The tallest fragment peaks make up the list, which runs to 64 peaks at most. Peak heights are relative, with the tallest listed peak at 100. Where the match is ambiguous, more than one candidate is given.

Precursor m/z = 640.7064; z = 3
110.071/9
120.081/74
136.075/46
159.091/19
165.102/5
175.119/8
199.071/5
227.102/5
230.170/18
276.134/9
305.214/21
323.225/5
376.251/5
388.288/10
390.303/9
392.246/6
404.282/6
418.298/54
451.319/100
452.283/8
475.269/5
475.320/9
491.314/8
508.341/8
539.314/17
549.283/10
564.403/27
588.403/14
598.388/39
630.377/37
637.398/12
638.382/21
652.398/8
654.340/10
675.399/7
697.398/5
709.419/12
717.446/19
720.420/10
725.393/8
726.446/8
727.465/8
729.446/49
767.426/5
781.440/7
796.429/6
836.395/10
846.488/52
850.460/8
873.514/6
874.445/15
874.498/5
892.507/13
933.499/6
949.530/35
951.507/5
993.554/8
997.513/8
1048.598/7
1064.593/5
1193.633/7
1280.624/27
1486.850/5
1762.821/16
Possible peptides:
* [TMTpro]-IGIEEFAEYLK[TMTpro] - near certain, 99%
PTMs: a TMTpro tag on the N-terminus and a TMTpro tag on K11
Error: +3.8 ppm
Share of listed intensity explained: 44%
Backbone bonds with an ion: 10 of 10
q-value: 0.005
Protein: Lysophosphatidylcholine acyltransferase 2 (Lpcat2, Q8BYI6)
Position in protein: 379-389
Organism: Mus musculus
Order not shown by the fragments: none
Annotation: Imm-F = 120.081, Imm-Y = 136.075, intact tag = 305.214, a1 = 390.303, b1 = 418.298, y1 = 451.319, b2 = 475.320, y2 = 564.403, b3 = 588.403, b4 = 717.446, y3 = 727.465, b5 = 846.488, b6 = 993.554, b7 = 1064.593, b8 = 1193.633

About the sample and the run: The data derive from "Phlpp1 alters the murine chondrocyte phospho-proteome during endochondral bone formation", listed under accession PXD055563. The sample was obtained from Mus musculus. Sample conditions: material: chondrocytes; extract: total protein (unenriched); fraction: 09. Protein digestion was performed with trypsin. For these measurements the instrument was Orbitrap Fusion Lumos.